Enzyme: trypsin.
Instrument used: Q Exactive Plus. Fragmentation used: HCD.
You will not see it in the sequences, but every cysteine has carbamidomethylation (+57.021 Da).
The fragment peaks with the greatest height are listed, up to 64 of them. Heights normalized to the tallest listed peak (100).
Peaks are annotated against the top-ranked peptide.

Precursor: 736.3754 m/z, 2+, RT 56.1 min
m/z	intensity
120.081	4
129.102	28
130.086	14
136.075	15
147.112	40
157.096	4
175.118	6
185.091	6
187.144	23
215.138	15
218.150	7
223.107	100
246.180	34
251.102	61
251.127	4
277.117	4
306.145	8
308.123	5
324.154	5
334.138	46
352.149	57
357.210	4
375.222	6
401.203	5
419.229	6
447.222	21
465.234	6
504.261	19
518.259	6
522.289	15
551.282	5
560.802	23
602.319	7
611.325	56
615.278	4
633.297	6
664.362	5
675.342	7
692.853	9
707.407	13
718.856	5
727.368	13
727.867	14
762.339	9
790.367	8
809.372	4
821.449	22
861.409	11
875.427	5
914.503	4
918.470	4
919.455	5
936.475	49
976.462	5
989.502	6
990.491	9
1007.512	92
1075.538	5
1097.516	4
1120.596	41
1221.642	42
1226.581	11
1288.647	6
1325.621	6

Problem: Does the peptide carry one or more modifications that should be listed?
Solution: No, there is none to report.

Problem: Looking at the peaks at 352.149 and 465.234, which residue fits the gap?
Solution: Observed 113.085, residue mass 113.084, matched to leucine or isoleucine (L/I).

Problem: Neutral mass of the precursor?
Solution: 1470.736 Da, from (m/z − 1.00728) × 2.

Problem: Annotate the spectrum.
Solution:
| m/z | ion |
|---|---|
| 147.112 | y1 |
| 246.180 | y2 |
| 375.222 | y3 |
| 522.289 | y4 |
| 707.407 | y6 |
| 821.449 | y7 |
| 936.475 | y8 |
| 1007.512 | y9 |
| 504.261 | y9++ |
| 1120.596 | y10 |
| 560.802 | y10++ |
| 1221.642 | y11 |
| 611.325 | y11++ |
| 692.853 | y12++ |
| 251.102 | b2 |
| 352.149 | b3 |
| 465.234 | b4 |
| 1097.516 | b10 |
| 1325.621 | b12 |
| 129.102 | y1-H2O |
| 130.086 | y1-NH3 |
| 357.210 | y3-H2O |
| 918.470 | y8-H2O |
| 919.455 | y8-NH3 |
| 989.502 | y9-H2O |
| 990.491 | y9-NH3 |
| 602.319 | y11-H2O++ |
| 334.138 | b3-H2O |
| 447.222 | b4-H2O |
| 518.259 | b5-H2O |
| 223.107 | a2 |
| 324.154 | a3 |
| 727.368 | parent-H2O++ |
| 187.144 | internal TL-CO |
| 215.138 | internal TL |
| 277.117 | internal FE |
| 401.203 | internal TLAD |
| 120.081 | imm F |
| 136.075 | imm Y |
| 727.867 | parent-H2O++ isotope |

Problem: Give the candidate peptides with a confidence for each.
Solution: SYTLADNGKFEVK
Estimated probability: 99%
Probable second peptide in the scan: SPASDTHIIFGEAK [z=2] - b2 185.091, y2 218.150, y5 551.282, y6 664.362, b8 809.372, y8 914.503, y12 1288.647